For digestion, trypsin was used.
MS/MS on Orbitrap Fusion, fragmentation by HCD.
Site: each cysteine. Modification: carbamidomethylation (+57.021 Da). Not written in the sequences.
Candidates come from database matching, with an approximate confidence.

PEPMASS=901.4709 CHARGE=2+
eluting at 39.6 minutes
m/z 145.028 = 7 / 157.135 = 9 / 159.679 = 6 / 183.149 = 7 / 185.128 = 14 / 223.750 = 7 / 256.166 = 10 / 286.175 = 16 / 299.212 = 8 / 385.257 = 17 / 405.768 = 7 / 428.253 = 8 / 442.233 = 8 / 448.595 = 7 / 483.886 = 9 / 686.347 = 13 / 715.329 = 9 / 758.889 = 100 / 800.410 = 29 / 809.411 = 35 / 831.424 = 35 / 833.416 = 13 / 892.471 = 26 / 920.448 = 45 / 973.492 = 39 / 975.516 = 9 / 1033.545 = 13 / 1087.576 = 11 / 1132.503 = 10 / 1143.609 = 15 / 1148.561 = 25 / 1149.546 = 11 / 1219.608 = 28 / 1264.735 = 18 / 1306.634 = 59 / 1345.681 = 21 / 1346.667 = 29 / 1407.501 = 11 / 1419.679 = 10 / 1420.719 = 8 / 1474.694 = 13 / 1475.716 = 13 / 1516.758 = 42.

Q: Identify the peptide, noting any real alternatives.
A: LATPLSADISFGEDPLR 99%

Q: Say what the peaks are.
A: y3 385.257, y6 686.347, y7 833.416, y8 920.448, y9 1033.545, y10 1148.561, y11 1219.608, y12 1306.634, y14 1516.758, y14²⁺ 758.889, y15²⁺ 809.411, b2 185.128, b3 286.175, y15-H2O²⁺ 800.410, a2 157.135, precursor-H2O²⁺ 892.471

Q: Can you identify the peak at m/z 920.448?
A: m/z 920.448 is due to y8, that is, the last 8 residues (SFGEDPLR), charge 1+.

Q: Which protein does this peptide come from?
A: CCA-adding enzyme (cca, A0A0D8FT47), residues 156 to 172.

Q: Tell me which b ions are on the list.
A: b2 and b3.

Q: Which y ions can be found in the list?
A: y3, y6, y7, y8, y9, y10, y11, y12, y14 and y15.